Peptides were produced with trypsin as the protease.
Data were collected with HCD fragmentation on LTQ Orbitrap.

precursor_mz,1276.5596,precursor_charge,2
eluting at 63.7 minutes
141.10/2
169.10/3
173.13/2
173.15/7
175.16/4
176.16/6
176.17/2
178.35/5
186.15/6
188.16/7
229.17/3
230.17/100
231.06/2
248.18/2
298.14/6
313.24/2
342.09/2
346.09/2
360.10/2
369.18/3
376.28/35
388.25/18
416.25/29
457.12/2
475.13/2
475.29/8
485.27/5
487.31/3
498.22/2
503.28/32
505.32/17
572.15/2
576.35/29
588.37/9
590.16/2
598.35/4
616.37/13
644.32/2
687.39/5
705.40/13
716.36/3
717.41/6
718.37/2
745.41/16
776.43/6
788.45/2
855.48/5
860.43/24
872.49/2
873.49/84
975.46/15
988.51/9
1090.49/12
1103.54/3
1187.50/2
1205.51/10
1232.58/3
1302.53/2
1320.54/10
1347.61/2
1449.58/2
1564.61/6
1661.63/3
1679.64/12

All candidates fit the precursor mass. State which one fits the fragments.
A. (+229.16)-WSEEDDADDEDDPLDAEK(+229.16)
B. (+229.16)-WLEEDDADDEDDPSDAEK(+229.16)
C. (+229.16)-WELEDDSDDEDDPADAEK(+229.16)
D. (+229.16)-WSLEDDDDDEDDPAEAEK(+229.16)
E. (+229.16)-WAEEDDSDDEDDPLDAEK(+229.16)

(+229.16)-WSLEDDDDDEDDPAEAEK(+229.16), choice D.

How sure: 99%
Peaks accounted for: 376.28 y1 +K(+229.16), 505.32 y2 +E, 576.35 y3 +A, 705.40 y4 +E, 776.43 y5 +A, 873.49 y6 +P, 988.51 y7 +D, 1103.54 y8 +D, 1232.58 y9 +E, 1347.61 y10 +D, 416.25 b1 +(+229.16)-W, 503.28 b2 +S, 616.37 b3 +L, 745.41 b4 +E, 860.43 b5 +D, 975.46 b6 +D, 1090.49 b7 +D, 1205.51 b8 +D, 1320.54 b9 +D, 1449.58 b10 +E, 1564.61 b11 +D, 1679.64 b12 +D, 487.31 y2-H2O, 687.39 y4-H2O, 855.48 y6-H2O, 485.27 b2-H2O, 598.35 b3-H2O, 1187.50 b8-H2O, 1302.53 b9-H2O, 1661.63 b12-H2O, 388.25 a1, 475.29 a2, 588.37 a3, 717.41 a4, 141.10 int. PA-CO, 169.10 int. PA, 231.06 int. DD, 298.14 int. PAE, 342.09 int. EDD-H2O, 346.09 int. DDD, 360.10 int. EDD, 369.18 int. PAEA, 475.13 int. EDDD, 498.22 int. PAEAE, 230.17 tag ion